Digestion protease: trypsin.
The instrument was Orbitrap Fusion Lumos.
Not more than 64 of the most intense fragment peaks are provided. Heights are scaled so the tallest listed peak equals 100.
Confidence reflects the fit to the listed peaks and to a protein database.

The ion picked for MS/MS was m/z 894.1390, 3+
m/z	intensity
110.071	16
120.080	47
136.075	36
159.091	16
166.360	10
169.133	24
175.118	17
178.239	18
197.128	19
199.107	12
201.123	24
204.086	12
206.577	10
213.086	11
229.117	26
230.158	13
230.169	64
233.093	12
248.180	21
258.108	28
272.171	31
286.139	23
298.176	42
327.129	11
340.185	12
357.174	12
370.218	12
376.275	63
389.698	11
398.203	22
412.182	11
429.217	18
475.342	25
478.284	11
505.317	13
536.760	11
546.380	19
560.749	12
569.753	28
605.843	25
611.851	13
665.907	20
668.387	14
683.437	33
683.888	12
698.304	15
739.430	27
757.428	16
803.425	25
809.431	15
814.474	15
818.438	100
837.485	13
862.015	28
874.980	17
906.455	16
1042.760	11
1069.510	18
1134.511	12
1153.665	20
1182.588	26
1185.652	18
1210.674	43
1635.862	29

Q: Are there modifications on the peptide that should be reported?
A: Yes, this peptide carries a TMT 6/10/11-plex tag on K24.

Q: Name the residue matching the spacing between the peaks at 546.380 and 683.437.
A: It works out to 137.057, which fits histidine (H) (residue mass 137.059).

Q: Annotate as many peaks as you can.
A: 818.44 = y14^2+, 230.17 = whole tag, 376.28 = y1, 120.08 = imm F, 1210.67 = y9, 298.18 = int. PVT, 683.44 = y4, 1635.86 = y14, 258.11 = int. EGA, 229.12 = b2, 475.34 = y2, 605.84 = y9^2+, 201.12 = a2, 169.13 = int. PV-CO, 286.14 = b3, 1153.67 = y8, 197.13 = int. PV, 546.38 = y3, 429.22 = int. PVTM, 874.98 = y15^2+, 110.07 = imm H, 809.43 = y14-H2O^2+, 814.47 = y5, 340.19 = int. PEL, 683.89 = y11^2+, 357.17 = b4, 233.09 = int. TM, 327.13 = int. PGDG

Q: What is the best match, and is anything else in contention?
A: VEGAFPVTMLPGDGVGPELMHAVK(tmt), almost certain, 99%